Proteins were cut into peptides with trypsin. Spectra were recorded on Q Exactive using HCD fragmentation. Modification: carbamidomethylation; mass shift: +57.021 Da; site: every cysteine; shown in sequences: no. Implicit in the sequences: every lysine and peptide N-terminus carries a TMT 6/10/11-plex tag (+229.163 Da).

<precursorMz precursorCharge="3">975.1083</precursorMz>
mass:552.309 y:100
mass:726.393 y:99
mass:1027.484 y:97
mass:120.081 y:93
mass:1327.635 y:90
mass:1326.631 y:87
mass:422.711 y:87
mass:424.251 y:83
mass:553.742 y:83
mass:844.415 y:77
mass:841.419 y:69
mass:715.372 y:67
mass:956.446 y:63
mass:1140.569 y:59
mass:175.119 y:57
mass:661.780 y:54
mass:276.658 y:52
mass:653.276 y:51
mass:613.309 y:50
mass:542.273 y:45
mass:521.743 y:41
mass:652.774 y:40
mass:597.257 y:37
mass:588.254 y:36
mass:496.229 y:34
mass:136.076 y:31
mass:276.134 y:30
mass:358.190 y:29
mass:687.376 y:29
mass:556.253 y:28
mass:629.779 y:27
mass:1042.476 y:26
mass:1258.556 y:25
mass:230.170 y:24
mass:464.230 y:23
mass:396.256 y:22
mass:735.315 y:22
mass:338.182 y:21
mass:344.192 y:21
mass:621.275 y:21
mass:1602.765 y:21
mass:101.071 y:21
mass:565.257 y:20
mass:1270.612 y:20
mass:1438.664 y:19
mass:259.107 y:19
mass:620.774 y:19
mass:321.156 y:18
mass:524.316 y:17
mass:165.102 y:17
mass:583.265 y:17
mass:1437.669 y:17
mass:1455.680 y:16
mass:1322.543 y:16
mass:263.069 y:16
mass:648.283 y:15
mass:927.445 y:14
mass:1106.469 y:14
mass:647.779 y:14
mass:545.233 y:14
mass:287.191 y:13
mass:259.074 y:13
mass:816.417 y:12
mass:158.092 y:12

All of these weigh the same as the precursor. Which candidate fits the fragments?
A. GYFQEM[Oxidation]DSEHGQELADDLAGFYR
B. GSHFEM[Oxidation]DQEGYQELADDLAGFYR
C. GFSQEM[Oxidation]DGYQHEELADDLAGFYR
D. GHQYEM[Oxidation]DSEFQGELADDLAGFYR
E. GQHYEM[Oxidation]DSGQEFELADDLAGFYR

(D)

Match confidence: confident, 99%
Labelled peaks: 552.31 b(3), 726.39 y(6), 1027.48 y(9), 120.08 immonium F, 1327.64 y(12) isotope, 1326.63 y(12), 422.71 b(5)^2+, 424.25 b(2), 553.74 b(7)^2+, 844.42 b(5), 841.42 y(7), 715.37 b(4), 956.45 y(8), 1140.57 y(10), 175.12 y(1), 661.78 b(9)^2+, 276.66 b(3)^2+, 653.28 b(9)-H2O^2+ isotope, 613.31 y(5), 542.27 y(4), 652.77 b(9)-H2O^2+, 597.26 b(8)^2+, 588.25 b(8)-H2O^2+, 496.23 b(6)^2+, 136.08 immonium Y, 276.13 int FQ, 358.19 b(4)^2+, 687.38 a(4), 1042.48 b(7)-CH4SO, 1258.56 b(9)-CH4SO, 230.17 whole tag, 396.26 a(2), 735.32 b(10)^2+, 338.18 y(2), 101.07 immonium Q, 1438.66 y(13)-NH3 isotope, 321.16 y(2)-NH3, 524.32 a(3), 1437.67 y(13)-NH3, 1322.54 b(9), 263.07 int M[Oxidation]D, 1106.47 b(7), 545.23 b(7)-NH3^2+, 287.19 b(1), 816.42 a(5), 158.09 y(1)-NH3